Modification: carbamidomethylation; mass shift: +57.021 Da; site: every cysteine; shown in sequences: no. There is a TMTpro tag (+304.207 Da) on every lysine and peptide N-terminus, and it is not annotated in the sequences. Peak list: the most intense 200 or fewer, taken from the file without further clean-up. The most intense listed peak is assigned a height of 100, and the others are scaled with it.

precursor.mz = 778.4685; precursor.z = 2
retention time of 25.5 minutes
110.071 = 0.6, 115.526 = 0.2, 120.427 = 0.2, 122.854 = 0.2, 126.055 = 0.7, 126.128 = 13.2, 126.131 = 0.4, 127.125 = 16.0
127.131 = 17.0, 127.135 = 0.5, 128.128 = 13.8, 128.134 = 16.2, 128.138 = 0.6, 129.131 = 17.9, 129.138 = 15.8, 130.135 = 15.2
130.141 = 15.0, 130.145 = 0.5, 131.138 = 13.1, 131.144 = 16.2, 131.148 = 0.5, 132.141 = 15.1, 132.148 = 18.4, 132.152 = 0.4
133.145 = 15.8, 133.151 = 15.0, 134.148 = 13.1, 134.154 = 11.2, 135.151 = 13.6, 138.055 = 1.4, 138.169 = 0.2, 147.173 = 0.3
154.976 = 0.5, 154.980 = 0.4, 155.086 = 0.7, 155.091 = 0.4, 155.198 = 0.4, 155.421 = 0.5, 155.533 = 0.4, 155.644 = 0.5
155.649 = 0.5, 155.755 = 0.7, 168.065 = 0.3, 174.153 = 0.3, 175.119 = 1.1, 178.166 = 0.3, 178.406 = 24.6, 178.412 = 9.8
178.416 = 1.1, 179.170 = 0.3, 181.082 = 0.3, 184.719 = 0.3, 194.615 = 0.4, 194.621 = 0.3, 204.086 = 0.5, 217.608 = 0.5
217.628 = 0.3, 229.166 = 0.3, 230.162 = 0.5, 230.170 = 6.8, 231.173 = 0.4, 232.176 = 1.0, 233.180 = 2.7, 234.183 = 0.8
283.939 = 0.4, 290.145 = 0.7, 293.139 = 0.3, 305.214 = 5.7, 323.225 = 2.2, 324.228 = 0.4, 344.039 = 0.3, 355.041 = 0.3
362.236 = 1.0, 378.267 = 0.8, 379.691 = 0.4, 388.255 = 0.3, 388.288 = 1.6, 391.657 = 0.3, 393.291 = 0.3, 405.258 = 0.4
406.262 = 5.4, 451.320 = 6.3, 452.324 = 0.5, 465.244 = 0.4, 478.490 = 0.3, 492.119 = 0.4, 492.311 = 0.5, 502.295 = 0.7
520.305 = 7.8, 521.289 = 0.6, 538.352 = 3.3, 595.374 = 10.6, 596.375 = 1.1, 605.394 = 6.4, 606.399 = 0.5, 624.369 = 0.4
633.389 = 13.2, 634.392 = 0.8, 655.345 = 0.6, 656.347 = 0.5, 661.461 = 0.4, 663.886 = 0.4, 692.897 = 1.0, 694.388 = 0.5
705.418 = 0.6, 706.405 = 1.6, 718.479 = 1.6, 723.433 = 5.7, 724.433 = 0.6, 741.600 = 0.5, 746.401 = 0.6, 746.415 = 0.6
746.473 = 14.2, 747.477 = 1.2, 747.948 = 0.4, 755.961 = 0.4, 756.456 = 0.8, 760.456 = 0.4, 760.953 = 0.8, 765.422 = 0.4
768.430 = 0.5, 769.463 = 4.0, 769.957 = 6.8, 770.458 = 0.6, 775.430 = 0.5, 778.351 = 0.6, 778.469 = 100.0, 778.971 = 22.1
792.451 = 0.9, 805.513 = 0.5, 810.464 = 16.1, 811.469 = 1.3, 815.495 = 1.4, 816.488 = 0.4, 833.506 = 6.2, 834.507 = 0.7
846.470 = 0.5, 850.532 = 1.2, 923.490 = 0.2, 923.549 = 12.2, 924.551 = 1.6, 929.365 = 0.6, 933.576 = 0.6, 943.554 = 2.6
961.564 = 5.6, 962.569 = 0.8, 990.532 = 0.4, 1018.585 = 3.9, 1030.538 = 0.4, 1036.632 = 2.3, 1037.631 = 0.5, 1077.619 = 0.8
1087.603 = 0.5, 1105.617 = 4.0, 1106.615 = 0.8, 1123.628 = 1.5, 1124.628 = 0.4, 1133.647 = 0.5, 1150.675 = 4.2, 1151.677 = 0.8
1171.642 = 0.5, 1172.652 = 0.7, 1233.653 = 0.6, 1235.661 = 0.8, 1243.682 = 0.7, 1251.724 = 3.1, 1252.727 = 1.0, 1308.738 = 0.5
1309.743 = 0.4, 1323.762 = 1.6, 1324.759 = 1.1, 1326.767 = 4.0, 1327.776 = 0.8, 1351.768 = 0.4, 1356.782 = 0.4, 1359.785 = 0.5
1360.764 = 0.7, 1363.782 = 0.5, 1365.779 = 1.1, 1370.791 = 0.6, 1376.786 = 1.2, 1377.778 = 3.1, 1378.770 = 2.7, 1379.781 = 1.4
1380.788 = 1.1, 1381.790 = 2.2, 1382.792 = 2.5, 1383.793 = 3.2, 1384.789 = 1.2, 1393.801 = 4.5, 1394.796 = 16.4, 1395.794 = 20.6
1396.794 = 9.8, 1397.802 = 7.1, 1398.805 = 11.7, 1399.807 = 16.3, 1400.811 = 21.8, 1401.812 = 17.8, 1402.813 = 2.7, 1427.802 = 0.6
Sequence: TNILSQGSK [near certain]
Modified residues: only the fixed ones
Matched intensity: 69%
Backbone bonds with an ion: 8 of 8
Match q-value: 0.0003
Observed mass: 1554.922 Da
Peptide ends: one end was not made by the enzyme
Residues the ladder does not order: none
Identified fragments: 126.13 [tag reporter]; 126.13 [tag reporter]; 127.13 [tag reporter]; 127.13 [tag reporter]; 127.14 [tag reporter]; 128.13 [tag reporter]; 128.13 [tag reporter]; 128.14 [tag reporter]; 129.13 [tag reporter]; 129.14 [tag reporter]; 130.14 [tag reporter]; 130.14 [tag reporter]; 130.15 [tag reporter]; 131.14 [tag reporter]; 131.14 [tag reporter]; 131.15 [tag reporter]; 132.14 [tag reporter]; 132.15 [tag reporter]; 132.15 [tag reporter]; 133.15 [tag reporter]; 133.15 [tag reporter]; 134.15 [tag reporter]; 134.15 [tag reporter]; 135.15 [tag reporter]; 305.21 [intact tag]; 378.27 [a_1]; 406.26 [b_1]; 451.32 [y_1]; 452.32 [y_1 isotope]; 492.31 [a_2]; 502.30 [b_2-H2O]; 520.31 [b_2]; 538.35 [y_2]; 595.37 [y_3]; 596.38 [y_3 isotope]; 605.39 [a_3]; 606.40 [a_3 isotope]; 633.39 [b_3]; 634.39 [b_3 isotope]; 705.42 [y_4-H2O]; 706.41 [y_4-NH3]; 718.48 [a_4]; 723.43 [y_4]; 724.43 [y_4 isotope]; 746.47 [b_4]; 747.48 [b_4 isotope]; 769.46 [parent-H2O^2+]; 769.96 [parent-NH3^2+]; 770.46 [parent-NH3^2+ isotope]; 778.47 [parent^2+]; 778.97 [parent^2+ isotope]; 792.45 [y_5-H2O]; 805.51 [a_5]; 810.46 [y_5]; 811.47 [y_5 isotope]; 815.50 [b_5-H2O]; 833.51 [b_5]; 834.51 [b_5 isotope]; 923.55 [y_6]; 924.55 [y_6 isotope]; 933.58 [a_6]; 943.55 [b_6-H2O]; 961.56 [b_6]; 962.57 [b_6 isotope]; 1018.59 [b_7]; 1036.63 [y_7]; 1037.63 [y_7 isotope]; 1077.62 [a_8]; 1087.60 [b_8-H2O]; 1105.62 [b_8]; 1106.62 [b_8 isotope]; 1133.65 [y_8-NH3]; 1150.68 [y_8]; 1151.68 [y_8 isotope]

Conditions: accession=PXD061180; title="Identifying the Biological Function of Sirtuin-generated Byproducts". Organism(s): Homo sapiens. Enzymatic digestion was performed using trypsin. Instrument: Orbitrap Fusion Lumos; fragmentation: HCD.